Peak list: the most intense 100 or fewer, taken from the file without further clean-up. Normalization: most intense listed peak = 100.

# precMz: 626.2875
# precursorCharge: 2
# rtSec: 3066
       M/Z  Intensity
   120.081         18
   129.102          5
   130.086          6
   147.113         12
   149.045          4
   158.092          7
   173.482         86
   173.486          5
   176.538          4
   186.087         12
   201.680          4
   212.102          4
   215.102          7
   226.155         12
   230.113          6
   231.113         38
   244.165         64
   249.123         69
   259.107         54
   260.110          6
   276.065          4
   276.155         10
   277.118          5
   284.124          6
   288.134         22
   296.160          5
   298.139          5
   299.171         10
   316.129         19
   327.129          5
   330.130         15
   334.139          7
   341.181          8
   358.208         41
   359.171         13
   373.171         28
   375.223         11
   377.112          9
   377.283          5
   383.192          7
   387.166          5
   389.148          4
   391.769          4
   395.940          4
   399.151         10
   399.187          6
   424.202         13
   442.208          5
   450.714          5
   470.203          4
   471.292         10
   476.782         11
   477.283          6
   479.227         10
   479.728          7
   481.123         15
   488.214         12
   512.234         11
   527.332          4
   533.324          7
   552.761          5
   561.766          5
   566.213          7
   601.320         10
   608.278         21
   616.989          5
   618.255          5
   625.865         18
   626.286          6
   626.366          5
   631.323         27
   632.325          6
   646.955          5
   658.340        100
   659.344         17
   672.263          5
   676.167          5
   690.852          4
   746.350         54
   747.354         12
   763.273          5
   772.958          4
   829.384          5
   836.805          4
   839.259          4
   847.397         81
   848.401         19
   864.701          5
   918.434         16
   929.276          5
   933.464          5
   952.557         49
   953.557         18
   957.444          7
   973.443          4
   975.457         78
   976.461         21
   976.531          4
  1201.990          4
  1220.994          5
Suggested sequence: EFGATDC[+57.0215]INPK [very strong, 99%]
PTMs: carbamidomethylation on C7
Formula: C53H82N14O19S
Error: +0.2 ppm
Matched intensity: 52%
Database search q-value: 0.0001
Order not fixed by the main ion series: none
Fragment ions: 147.113 [y1 +K]; 244.165 [y2 +P]; 358.208 [y3 +N]; 471.292 [y4 +I]; 631.323 [y5 +C[+57.0215]]; 746.350 [y6 +D]; 847.397 [y7 +T]; 424.202 [y7^2]; 918.434 [y8 +A]; 975.457 [y9 +G]; 561.766 [y10^2 +F]; 277.118 [b2 +EF]; 334.139 [b3 +G]; 129.102 [y1-H2O]; 130.086 [y1-NH3]; 226.155 [y2-H2O]; 341.181 [y3-NH3]; 829.384 [y7-H2O]; 450.714 [y8-H2O^2]; 957.444 [y9-H2O]; 479.227 [y9-H2O^2]; 552.761 [y10-H2O^2]; 259.107 [b2-H2O]; 316.129 [b3-H2O]; 387.166 [b4-H2O]; 488.214 [b5-H2O]; 763.273 [b7-H2O]; 249.123 [a2]; 626.286 [precursor^2]; 212.102 [int(NP)]; 230.113 [int(GAT)]; 276.065 [int(DC[+57.0215])]; 377.112 [int(TDC[+57.0215])]; 389.148 [int(DC[+57.0215]I)]; 120.081 [imm(F)]; 260.110 [b2-H2O 13C]; 479.728 [y9-H2O^2 13C]; 632.325 [y5 13C]; 747.354 [y6 13C]; 848.401 [y7 13C]; 976.461 [y9 13C]

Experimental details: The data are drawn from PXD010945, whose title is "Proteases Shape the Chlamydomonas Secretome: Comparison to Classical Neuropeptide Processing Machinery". Source organism: Chlamydomonas reinhardtii. The sample: material: soluble secretome of mating gametes; extract: SDS-PAGE gel slice, tryptic digest. The protein sample was treated with trypsin for digestion. The spectra come from Orbitrap Fusion, and fragmentation was by HCD.